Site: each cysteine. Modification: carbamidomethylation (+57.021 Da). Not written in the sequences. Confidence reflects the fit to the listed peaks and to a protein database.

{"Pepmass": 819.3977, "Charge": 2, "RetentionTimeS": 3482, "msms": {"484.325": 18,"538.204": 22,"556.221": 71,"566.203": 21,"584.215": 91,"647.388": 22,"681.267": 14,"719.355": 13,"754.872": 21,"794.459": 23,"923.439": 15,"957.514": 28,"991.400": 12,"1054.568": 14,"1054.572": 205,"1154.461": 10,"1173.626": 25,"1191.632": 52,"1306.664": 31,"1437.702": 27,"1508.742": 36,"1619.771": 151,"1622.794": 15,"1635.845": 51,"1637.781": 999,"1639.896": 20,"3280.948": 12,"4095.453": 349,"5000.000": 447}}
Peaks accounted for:
484.325 y4
556.221 a5
566.203 b5-H2O
584.215 b5
647.388 y5
681.267 b6
719.355 y11²⁺
754.872 y12²⁺
794.459 y6
957.514 y7
991.400 b8
1054.572 y8
1154.461 b9
1191.632 y9
1306.664 y10
1437.702 y11
1508.742 y12
1637.781 precursor
Ranking:
1) EAMDHPYFYPIVR, probability 99%
Elemental formula: C77H108N18O20S
Share of listed intensity explained: 60%
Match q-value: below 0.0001
Observed mass: 1636.781 Da
Order not shown by the fragments: P10-R13

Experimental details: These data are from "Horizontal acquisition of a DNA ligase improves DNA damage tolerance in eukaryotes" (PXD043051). Species: Adineta vaga. Proteins were subjected to digestion with trypsin. What were the spectra measured on? timsTOF Pro.